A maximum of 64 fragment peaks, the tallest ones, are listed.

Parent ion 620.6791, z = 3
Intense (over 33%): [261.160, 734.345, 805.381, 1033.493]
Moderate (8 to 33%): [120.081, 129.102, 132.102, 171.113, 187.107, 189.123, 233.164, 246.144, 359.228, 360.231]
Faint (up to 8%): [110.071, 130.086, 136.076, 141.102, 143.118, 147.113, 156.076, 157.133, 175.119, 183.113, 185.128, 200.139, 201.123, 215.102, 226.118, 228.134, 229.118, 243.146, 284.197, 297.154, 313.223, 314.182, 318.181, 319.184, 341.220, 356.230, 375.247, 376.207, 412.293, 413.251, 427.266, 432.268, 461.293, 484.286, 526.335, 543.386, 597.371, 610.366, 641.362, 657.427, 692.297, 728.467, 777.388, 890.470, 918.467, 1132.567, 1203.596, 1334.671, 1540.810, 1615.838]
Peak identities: 132.102 = y1 +I | 543.386 = y5 | 657.427 = y6 +N | 728.467 = y7 +A | 185.128 = b2 +LA | 734.345 = b6 | 805.381 = b7 +A | 918.467 = b8 +L | 1033.493 = b9 +D | 1132.567 = b10 +V | 1203.596 = b11 +A | 1615.838 = b15 | 284.197 = y3-H2O | 1540.810 = b14-H2O | 157.133 = a2 | 777.388 = a7 | 890.470 = a8 | 314.182 = internal-ANK | 356.230 = internal-NKI | 412.293 = internal-KIGI | 413.251 = internal-VANK | 427.266 = internal-ANKI | 136.076 = imm Y
Peptide call: LARDYDALDVANKIGII [0.99]
Modified residues: none | Elemental formula: C83H138N22O26 | Organism: Spodoptera frugiperda | Residues whose order the peaks leave open: L1-A2, R3-D6, K13-G15

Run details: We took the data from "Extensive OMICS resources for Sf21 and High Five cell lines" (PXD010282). The study's record names Spodoptera frugiperda and Trichoplusia ni. Sample conditions: strain: Sf21; material: cells; extract: tryptic peptides, high pH reversed-phase prefractionated; method: MaxQuant Andromeda peak list, HCD FTMS. Digested with trypsin. Peaks come from MaxQuant's processed lists, in which most multiply charged fragments are given as 1+.